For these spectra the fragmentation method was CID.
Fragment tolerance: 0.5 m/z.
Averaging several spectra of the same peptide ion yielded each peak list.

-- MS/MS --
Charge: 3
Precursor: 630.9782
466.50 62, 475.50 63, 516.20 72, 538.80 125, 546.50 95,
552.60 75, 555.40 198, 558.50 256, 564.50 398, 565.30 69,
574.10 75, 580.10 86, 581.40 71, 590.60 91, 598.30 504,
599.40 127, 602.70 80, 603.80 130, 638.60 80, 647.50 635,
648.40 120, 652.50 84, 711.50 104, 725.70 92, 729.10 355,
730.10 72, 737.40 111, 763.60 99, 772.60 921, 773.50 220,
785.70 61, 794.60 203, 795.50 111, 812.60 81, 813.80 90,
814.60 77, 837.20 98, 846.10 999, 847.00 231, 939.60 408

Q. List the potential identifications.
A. AEM(+15.99)SYAIC(+57.02)HTLGVRPGL
Reliability: 0.99

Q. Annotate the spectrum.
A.
- y9-H2O++, 466.50
- y9++, 475.50
- y10++, 555.40
- y15+++, 564.50
- b5 or y6, 598.30
- b11-H2O++ or y12-H2O++, 638.60
- y12++ or b11++, 647.50
- y7, 711.50
- b13++, 725.70
- y13++, 729.10
- y14++, 772.60
- b14-H2O++ or y8-H2O, 794.60
- y8, 812.60
- y15++, 846.10

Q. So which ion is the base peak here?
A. The ion at m/z 846.10 is y15++, corresponding to the last 15 residues (MSYAICHTLGVRPGL), charge 2+.

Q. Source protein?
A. 5,10-methylenetetrahydrofolate reductase (metF, P0AEZ1), residues 280 to 296.

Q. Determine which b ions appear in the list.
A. b13.